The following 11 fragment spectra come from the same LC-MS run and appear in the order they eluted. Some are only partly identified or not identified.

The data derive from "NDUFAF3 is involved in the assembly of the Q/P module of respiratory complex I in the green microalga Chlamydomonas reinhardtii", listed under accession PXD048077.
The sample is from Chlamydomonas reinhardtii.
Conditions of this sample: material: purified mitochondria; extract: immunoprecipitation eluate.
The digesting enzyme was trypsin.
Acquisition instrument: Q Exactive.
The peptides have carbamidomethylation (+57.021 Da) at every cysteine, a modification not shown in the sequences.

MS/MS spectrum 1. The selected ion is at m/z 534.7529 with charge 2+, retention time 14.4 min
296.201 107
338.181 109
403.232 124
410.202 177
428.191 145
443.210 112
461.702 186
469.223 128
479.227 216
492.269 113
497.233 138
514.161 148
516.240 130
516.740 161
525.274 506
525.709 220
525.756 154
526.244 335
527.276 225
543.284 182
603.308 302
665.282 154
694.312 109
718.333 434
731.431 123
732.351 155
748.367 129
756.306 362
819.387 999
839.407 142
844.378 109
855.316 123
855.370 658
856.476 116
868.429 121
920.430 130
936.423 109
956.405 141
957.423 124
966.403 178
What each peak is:
403.232: y3 +VER
603.308: y5 +AE
718.333: y6 +D
819.387: y7 +T
410.202: y7²⁺
920.430: y8 +T
665.282: b6
Call: FTTDAEVER selected as M+1 (prob. 98%)

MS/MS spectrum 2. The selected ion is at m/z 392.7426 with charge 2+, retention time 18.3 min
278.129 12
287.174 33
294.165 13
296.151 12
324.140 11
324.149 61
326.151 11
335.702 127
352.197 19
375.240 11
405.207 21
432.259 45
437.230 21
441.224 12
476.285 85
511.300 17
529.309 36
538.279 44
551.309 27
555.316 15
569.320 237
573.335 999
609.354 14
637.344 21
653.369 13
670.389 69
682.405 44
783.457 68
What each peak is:
375.240: y3 +LSR
476.285: y4 +T
573.335: y5 +P
287.174: y5²⁺
670.389: y6 +P
335.702: y6²⁺
609.354: b6
555.316: y5-H2O
653.369: y6-NH3
Call: LPPTLSR selected as M+1 (prob. 50%); alternatively IPPTLSR selected as M+1 (prob. 50%)

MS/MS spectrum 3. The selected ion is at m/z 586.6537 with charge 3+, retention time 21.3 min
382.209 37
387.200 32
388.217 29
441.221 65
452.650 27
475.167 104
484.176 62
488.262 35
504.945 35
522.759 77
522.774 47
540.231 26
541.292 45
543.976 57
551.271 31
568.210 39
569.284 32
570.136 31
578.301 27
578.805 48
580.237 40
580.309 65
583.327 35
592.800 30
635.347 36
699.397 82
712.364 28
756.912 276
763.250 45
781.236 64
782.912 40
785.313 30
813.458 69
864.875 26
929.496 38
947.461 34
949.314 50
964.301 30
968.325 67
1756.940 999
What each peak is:
578.805: y9²⁺
635.347: y10²⁺ +L
699.397: y11²⁺ +K
756.912: y12²⁺ +D
504.945: y12³⁺
813.458: y13²⁺ +L
488.262: b4
583.327: b5-H2O
782.912: b13-H2O²⁺
580.309: parent-H2O³⁺
1756.940: parent
Call: MLDKLNERPDLKER selected as M+1 (prob. 90%)

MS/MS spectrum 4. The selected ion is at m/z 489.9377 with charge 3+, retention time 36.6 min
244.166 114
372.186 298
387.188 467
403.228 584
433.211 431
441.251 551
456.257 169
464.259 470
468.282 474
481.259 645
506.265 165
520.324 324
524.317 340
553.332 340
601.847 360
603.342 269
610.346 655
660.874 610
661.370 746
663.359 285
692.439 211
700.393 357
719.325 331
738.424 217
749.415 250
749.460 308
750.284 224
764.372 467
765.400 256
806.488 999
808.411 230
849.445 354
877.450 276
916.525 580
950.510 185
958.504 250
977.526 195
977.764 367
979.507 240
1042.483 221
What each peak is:
244.166: y2 +PK
692.439: y6
749.460: y7 +G
806.488: y8 +G
524.317: y10²⁺ +LQ
610.346: y12²⁺ +N[+0.9840]G
660.874: y13²⁺ +T
719.325: b7
387.188: internal-TN[+0.9840]GL
661.370: y13²⁺ iso1
Call: FTN[+0.9840]GLQGGVHIVPK (prob. 95%)

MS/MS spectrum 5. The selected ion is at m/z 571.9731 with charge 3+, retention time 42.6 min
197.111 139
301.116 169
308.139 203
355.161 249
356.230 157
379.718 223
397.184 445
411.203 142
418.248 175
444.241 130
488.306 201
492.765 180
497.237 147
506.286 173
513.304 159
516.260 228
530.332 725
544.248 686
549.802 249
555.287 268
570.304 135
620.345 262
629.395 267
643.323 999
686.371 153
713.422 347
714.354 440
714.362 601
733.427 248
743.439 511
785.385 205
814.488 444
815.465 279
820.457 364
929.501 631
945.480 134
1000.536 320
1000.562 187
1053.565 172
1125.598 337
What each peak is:
530.332: y5
629.395: y6 +V
743.439: y7 +N
929.501: y9 +N[+0.9840]A
1000.536: y10 +A
397.184: b4
544.248: b5 +F
643.323: b6 +V
714.354: b7 +A
785.385: b8 +A
513.304: y5-NH3
686.371: y14-NH3²⁺
308.139: b3-H2O
Call: HSTAFVAAN[+0.9840]ANVLGNVK (prob. 95%)

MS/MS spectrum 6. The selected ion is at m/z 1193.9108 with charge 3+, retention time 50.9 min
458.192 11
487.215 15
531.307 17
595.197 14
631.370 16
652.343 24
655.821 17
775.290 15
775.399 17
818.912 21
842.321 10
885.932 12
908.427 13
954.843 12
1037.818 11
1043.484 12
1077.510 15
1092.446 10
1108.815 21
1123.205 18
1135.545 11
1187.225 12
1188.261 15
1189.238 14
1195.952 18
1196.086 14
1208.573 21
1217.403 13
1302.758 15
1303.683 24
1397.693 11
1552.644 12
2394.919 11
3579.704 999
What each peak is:
531.307: y4
908.427: y18²⁺
1135.545: y23²⁺
1397.693: y28²⁺
458.192: b5
655.821: b14²⁺
775.399: b17²⁺ +PAA
818.912: b18²⁺ +S
3579.704: parent
Call: SQGANPSGSEPGKLPAASQPDDDAPSTSAAASVGWLR (prob. 60%)

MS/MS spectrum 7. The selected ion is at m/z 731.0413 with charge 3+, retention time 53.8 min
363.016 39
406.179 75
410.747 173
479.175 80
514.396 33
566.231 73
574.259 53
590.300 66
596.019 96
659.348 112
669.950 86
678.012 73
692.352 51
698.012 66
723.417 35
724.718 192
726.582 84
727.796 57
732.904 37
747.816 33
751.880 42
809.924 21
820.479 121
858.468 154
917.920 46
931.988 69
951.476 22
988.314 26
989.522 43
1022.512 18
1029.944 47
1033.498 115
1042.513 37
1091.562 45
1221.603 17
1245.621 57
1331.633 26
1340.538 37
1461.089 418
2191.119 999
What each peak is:
723.417: y7
820.479: y8 +P
410.747: y8²⁺
858.468: y16²⁺
931.988: y17²⁺ +F
989.522: y18²⁺ +N[+0.9840]
951.476: b8
2191.119: parent
Call: VNN[+0.9840]FTLNFGPQ[+0.9840]HPAAHGVLR (prob. 30%); alternatively VNN[+0.9840]FTLN[+0.9840]FGPQHPAAHGVLR (prob. 20%); alternatively VN[+0.9840]NFTLNFGPQ[+0.9840]HPAAHGVLR (prob. 10%); alternatively VN[+0.9840]NFTLN[+0.9840]FGPQHPAAHGVLR (prob. 5%)

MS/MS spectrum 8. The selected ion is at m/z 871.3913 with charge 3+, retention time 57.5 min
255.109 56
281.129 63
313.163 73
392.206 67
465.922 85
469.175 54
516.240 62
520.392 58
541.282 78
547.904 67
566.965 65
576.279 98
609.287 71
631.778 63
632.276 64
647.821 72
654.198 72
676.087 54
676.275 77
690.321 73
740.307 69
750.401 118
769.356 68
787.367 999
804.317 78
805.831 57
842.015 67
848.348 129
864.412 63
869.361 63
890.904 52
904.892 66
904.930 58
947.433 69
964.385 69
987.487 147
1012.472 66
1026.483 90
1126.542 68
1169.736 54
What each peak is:
576.279: y6
690.321: y8 +GG
787.367: y9 +P
987.487: y11 +SL
769.356: y9-H2O
Call: GGAYGDAGGDAAEAVESFSLPGGAN[+0.9840]GASR (prob. 55%)

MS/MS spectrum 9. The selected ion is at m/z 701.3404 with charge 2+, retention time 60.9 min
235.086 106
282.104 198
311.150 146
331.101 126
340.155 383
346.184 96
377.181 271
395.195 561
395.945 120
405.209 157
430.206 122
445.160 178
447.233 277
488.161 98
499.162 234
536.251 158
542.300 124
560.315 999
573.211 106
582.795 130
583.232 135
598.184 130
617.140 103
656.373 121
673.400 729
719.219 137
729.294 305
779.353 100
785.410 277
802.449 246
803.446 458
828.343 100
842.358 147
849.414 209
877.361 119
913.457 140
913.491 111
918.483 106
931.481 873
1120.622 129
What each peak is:
346.184: y3 +GNR
447.233: y4 +T
560.315: y5 +L
673.400: y6 +L
802.449: y7 +E
931.481: y8 +E
340.155: b3 +LD[-18.0106]E
842.358: b7
430.206: y4-NH3
542.300: y5-H2O
656.373: y6-NH3
785.410: y7-NH3
913.457: y8-H2O
Call: LD[-18.0106]EMEELLTGNR (prob. 70%); alternatively LDE[-18.0106]MEELLTGNR (prob. 15%)

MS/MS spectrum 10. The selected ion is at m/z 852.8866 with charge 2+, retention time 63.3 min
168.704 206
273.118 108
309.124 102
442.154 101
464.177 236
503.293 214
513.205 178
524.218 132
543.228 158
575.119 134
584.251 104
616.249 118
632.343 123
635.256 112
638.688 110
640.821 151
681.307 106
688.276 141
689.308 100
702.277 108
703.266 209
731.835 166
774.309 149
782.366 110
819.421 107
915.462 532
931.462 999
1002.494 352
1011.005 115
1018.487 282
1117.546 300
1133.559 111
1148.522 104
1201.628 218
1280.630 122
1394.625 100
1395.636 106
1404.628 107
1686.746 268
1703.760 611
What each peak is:
503.293: y4
632.343: y5 +E
931.462: y7 +PW[+15.9949]
1018.487: y8 +S
1394.625: y11 +DFN
774.309: b6
689.308: y11-NH3²⁺
464.177: internal-DFNS
1395.636: y11 iso1
Call: YFDFNSPW[+15.9949]ETLNR (prob. 25%); alternatively YFDFNSP[+15.9949]WETLNR (prob. 15%)

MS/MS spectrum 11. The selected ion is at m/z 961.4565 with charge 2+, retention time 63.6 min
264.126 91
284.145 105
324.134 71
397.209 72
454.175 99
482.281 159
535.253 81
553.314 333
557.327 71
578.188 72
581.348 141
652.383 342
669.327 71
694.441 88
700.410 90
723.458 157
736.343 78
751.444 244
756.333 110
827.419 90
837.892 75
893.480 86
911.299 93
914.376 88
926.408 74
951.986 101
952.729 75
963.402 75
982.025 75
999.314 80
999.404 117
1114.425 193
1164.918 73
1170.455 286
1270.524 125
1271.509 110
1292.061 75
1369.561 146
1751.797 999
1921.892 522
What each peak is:
535.253: y5
999.404: y9
1114.425: y10 +D
1270.524: y12 +VG
1369.561: y13 +V
1751.797: y16 +PWV
553.314: b5
652.383: b6 +V
751.444: b7 +V
723.458: a7
1921.892: parent
482.281: internal-PWVV
581.348: internal-PWVVV
Call: GLPWVVVGDEN[+0.9840]YGEGSSR (prob. 80%)